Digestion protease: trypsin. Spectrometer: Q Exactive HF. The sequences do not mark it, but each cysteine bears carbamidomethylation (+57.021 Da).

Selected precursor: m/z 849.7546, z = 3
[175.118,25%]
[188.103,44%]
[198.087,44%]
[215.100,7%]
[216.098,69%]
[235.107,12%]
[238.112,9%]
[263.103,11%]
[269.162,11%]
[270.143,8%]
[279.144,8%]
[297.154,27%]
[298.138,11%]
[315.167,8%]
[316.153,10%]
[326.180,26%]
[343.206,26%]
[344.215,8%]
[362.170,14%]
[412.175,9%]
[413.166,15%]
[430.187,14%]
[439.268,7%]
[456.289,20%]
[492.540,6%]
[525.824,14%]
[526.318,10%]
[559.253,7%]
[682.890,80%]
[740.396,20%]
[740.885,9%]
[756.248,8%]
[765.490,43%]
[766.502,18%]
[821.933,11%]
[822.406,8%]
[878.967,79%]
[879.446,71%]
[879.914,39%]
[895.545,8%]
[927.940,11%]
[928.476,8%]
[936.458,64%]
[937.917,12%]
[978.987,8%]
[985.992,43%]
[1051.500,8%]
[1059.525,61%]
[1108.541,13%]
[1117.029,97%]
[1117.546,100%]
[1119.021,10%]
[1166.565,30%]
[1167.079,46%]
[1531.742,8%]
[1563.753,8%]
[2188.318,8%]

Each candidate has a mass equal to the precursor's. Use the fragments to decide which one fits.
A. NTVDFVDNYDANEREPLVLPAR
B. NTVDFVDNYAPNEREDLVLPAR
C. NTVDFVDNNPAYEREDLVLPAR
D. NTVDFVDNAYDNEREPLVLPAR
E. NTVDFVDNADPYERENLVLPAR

A, sequence NTVDFVDNYDANEREPLVLPAR. Matched b and y ions by option: 17 for A, 14 for B, 13 for C, 15 for D and 13 for E.

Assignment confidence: 99%
Explained peaks: 175.118 y1; 343.206 y3; 456.289 y4; 765.490 y7; 525.824 y9²⁺; 682.890 y12²⁺; 740.396 y13²⁺; 821.933 y14²⁺; 878.967 y15²⁺; 936.458 y16²⁺; 985.992 y17²⁺; 1059.525 y18²⁺; 1117.029 y19²⁺; 1166.565 y20²⁺; 216.098 b2; 315.167 b3; 430.187 b4; 326.180 y3-NH3; 439.268 y4-NH3; 927.940 y16-NH3²⁺; 1108.541 y19-NH3²⁺; 198.087 b2-H2O; 297.154 b3-H2O; 298.138 b3-NH3; 412.175 b4-H2O; 413.166 b4-NH3; 559.253 b5-H2O; 188.103 a2; 215.100 internal-VD; 235.107 internal-DF-CO; 263.103 internal-DF; 362.170 internal-VDF